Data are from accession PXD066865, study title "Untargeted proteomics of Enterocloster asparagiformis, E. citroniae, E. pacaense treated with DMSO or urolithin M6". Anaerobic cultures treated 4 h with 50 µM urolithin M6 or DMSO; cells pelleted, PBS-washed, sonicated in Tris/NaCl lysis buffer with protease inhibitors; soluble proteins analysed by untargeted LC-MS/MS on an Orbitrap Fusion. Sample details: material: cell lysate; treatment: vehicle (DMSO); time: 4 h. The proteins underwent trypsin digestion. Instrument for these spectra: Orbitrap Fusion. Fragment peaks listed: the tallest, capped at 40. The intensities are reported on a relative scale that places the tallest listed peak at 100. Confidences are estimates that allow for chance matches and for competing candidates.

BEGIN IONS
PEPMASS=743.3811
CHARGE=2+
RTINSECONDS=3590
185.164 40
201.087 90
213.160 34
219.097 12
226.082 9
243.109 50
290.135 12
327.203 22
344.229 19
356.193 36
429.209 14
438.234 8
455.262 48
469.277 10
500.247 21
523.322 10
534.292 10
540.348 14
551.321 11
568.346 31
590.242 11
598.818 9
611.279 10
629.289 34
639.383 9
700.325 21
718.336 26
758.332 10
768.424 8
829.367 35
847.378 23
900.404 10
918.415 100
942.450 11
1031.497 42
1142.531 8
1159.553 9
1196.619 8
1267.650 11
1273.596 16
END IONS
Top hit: VLNQIAEKN(deam)GGAAEA
P(correct): 80%
Peak labels:
185.164: a2
201.087: y2-H2O
213.160: b2
219.097: y2
243.109: internal-NQ
290.135: y3
327.203: b3
356.193: internal-LNQ
438.234: b4-NH3
455.262: b4
469.277: internal-LNQI
540.348: a5
551.321: b5-NH3
568.346: b5
590.242: y7
598.818: b12(2+)
639.383: b6
700.325: y8-H2O
718.336: y8
768.424: b7
829.367: y9-H2O
847.378: y9
900.404: y10-H2O
918.415: y10
1031.497: y11
1142.531: y12-NH3
1159.553: y12
1196.619: b12
1273.596: y13